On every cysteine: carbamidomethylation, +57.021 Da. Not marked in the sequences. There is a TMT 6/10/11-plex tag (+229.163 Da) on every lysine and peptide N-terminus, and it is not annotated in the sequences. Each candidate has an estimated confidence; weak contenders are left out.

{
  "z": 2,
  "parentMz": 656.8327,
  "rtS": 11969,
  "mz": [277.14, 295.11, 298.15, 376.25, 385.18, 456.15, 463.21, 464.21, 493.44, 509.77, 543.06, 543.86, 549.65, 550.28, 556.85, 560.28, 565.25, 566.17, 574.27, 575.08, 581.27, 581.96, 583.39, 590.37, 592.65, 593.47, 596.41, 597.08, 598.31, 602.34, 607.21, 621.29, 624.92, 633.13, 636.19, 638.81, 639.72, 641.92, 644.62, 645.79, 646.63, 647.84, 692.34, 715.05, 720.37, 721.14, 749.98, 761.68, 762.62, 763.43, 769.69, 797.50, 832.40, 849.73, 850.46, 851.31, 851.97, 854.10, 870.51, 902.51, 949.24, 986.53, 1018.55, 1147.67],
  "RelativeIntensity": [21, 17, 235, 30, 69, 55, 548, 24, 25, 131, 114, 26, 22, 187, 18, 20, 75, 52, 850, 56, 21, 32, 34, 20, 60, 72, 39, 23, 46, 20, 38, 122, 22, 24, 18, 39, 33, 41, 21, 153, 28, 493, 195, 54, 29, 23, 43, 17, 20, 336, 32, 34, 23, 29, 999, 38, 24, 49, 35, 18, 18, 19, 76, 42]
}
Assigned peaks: 295.11: y2, 463.21: y4, 550.28: y5, 621.29: y6, 720.37: y7, 593.47: b3, 692.34: b4, 763.43: b5, 850.46: b6, 1018.55: b8, 1147.67: b9, 277.14: y2-H2O, 832.40: b6-H2O, 565.25: a3, 647.84: precursor-H2O++, 851.31: b6 isotope
Peptide: DFTVASPAEF
Match confidence: high, 99%
Explained intensity: 53%; Bond coverage: 6 of 9; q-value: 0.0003; Measured neutral mass: 1311.651 Da; Termini: one end was not made by the enzyme

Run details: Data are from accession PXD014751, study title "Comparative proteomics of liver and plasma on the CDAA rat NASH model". The analysed material came from Rattus norvegicus. Recorded for this sample: strain: Han Wistar (RjHan:WI); time: 12 weeks on diet; diet: CDAA and CSAA animals mixed in one TMT plex. Digested with trypsin. Instrument used: Orbitrap Fusion Lumos. Fragmentation used: CID. The fragment scans are low resolution (about ±0.5 m/z).